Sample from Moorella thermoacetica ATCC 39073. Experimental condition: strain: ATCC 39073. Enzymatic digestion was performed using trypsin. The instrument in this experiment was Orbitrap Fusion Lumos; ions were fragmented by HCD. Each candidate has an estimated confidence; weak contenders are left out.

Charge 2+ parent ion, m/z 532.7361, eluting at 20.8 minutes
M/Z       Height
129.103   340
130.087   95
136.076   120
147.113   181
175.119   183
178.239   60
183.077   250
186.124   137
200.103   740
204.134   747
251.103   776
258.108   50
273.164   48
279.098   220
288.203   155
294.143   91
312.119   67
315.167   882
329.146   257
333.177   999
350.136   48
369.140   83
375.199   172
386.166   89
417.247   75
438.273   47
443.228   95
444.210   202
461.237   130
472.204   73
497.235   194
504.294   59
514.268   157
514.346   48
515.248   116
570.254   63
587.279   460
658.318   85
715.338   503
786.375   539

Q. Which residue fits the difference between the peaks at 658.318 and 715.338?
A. gap=57.020; residue=glycine (G); residue mass=57.021

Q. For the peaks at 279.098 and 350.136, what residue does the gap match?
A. Spacing 71.038 -> alanine (A), residue mass 71.037.

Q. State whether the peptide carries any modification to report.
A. Modifications to report: none.

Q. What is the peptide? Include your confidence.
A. DYAGAPDAER (prob. 99%)

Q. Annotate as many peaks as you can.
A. imm(Y) = 136.08, y1 = 175.12, internal AGA = 200.10, a2 = 251.10, b2 = 279.10, y5++ = 294.14, b3 = 350.14, y3 = 375.20, y5-NH3 = 570.25, y5 = 587.28, y6 = 658.32, y7 = 715.34, y8 = 786.38